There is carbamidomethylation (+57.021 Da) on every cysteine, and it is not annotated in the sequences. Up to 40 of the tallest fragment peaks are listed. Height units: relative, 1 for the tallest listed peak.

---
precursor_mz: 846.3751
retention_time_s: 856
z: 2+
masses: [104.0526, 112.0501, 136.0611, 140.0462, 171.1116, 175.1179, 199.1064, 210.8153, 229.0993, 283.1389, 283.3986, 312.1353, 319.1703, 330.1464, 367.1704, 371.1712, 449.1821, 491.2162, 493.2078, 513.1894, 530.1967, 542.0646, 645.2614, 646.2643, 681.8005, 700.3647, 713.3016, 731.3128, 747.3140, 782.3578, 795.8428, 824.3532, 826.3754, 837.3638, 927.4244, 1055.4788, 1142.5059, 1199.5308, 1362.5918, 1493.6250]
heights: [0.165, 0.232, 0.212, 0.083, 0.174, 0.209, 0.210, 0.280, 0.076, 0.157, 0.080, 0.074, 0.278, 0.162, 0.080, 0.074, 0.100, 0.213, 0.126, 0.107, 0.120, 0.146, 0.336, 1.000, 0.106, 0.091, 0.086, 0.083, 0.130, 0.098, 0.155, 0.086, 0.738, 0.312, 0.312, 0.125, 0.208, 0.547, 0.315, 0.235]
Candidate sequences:
1. TPMYGSQTPTHGDGSR (0.99)
Modifications: none
Monoisotopic mass: 1690.7369 Da
Mass error: -0.8 ppm
Explained intensity: 60%
Backbone bonds with an ion: 11 of 15
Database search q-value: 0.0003
Protein match: Transcription elongation factor SPT5 (LOC116293824, A0A6P8HWX2)
Fragment matches:
104.0526  imm(M)
171.1116  a2
175.1179  y1
199.1064  b2
229.0993  internal PM
312.1353  b3-H2O
319.1703  y3
330.1464  b3
449.1821  internal PMYG
491.2162  y5
493.2078  b4
681.8005  y13++
747.3140  y14++
795.8428  y15++
826.3754  y8
837.3638  prec-H2O++
927.4244  y9
1055.4788  y10
1142.5059  y11
1199.5308  y12
1362.5918  y13
1493.6250  y14

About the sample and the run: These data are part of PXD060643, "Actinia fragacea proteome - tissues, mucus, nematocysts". Source species: Actinia fragacea. Recorded for this sample: extract: SDT buffer protein extract, trypsin digest. Protease for the digest: trypsin. The mass spectrometer was Q Exactive HF.